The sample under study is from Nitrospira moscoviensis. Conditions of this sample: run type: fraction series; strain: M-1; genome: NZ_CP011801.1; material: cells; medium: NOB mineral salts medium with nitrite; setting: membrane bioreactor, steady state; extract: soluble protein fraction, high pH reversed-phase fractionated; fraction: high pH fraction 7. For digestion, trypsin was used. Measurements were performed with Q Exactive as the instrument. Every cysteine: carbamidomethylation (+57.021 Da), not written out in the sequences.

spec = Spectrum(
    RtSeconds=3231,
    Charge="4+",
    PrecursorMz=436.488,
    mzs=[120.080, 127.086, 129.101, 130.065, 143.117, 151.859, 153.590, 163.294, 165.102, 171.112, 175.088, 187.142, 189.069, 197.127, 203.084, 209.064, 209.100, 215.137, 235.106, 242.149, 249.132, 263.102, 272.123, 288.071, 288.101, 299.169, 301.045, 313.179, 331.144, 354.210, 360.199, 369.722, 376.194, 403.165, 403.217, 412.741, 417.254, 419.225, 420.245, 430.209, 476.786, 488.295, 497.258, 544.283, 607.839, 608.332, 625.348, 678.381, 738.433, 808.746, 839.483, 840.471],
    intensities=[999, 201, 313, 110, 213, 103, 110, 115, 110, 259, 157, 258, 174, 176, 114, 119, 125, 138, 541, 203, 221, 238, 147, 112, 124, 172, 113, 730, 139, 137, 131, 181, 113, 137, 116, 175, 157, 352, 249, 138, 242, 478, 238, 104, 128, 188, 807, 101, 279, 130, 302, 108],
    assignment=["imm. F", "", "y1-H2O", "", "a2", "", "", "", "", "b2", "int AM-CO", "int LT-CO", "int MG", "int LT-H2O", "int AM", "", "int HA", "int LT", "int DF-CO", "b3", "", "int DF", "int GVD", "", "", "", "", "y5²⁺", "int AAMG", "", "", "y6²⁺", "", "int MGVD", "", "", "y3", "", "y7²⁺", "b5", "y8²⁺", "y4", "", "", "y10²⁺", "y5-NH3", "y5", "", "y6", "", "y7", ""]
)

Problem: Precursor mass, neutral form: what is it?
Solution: The neutral mass is 1741.923 Da, from (m/z − 1.00728) × 4.

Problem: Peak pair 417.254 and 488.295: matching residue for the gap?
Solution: The difference is 71.041, which corresponds to alanine (A), residue mass 71.037.

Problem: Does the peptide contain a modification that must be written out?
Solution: No, none.

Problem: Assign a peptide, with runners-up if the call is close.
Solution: VAAMGVDFLTIHANRK
Estimated confidence: firm, 99%